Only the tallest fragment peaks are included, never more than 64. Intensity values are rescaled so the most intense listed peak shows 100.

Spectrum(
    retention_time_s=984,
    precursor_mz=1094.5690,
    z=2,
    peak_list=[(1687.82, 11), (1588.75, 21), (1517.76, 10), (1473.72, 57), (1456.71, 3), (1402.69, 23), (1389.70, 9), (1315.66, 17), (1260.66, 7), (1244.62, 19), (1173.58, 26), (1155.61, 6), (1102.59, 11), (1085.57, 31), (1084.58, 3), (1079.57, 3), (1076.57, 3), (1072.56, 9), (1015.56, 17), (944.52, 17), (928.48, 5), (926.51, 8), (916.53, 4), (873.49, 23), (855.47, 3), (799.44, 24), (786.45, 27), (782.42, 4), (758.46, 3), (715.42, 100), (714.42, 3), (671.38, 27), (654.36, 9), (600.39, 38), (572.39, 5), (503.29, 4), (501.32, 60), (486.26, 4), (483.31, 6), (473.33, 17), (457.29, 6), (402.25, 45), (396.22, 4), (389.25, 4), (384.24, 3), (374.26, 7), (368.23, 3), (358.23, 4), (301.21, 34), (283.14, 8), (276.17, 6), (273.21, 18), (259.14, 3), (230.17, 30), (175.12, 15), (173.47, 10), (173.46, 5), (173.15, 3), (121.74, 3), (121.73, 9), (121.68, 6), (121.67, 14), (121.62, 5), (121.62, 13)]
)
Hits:
#1 [TMT6plex]-ATVVDASAASASEQPANITR	secure
Modified residues: a TMT 6/10/11-plex tag on the N-terminus; Elemental formula: C88[13C]4H155N26[15N]O34; Theoretical neutral mass: 2187.1334 Da; Mass error: -4.6 ppm; Explained intensity: 89%; Bonds covered: 17 of 19; Source protein: Large ribosomal subunit protein uL4m (CTHT_0028910, G0S7V1); Residues: 40-59; Precursor neutral mass: 2187.123 Da; Specificity: one end was not made by the enzyme; Order not shown by the fragments: A11-S12, P15-A16
Interpreted peaks: 715.42 (b5); 501.32 (b3); 1473.72 (y15); 402.25 (b2); 600.39 (b4); 301.21 (b1); 1085.57 (precursor-H2O++); 230.17 (intact tag); 786.45 (b6); 671.38 (y6); 1173.58 (y11); 799.44 (y7); 1402.69 (y14); 873.49 (b7); 1588.75 (y16); 1244.62 (y12); 273.21 (a1); 944.52 (b8); 1015.56 (b9); 1315.66 (y13); 473.33 (a3); 175.12 (y1); 1102.59 (b10); 1687.82 (y17); 1517.76 (b14); 654.36 (y6-NH3); 1389.70 (b13); 283.14 (internal PAN); 926.51 (b8-H2O); 374.26 (a2); 1260.66 (b12); 483.31 (b3-H2O); 276.17 (y2); 1155.61 (b11-H2O); 928.48 (y8); 572.39 (a4); 486.26 (y4-NH3); 782.42 (y7-NH3); 916.53 (a8); 389.25 (y3); 396.22 (internal PANI); 503.29 (y4); 855.47 (b7-H2O); 1084.58 (b10-H2O); 1456.71 (y15-NH3); 758.46 (a6); 384.24 (b2-H2O); 259.14 (y2-NH3)

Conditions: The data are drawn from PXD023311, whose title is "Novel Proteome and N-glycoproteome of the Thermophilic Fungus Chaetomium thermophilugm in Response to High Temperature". Species: Thermochaetoides thermophila. Experimental condition: strain: CGMCC 3.17990; material: mycelium; medium: CCM medium; time: 3 days growth; temperature: 30, 50 and 55 °C mixed in one TMT set; fraction: 12. Peptides were generated by digestion with trypsin. How were the spectra acquired? On Q Exactive Plus, using HCD.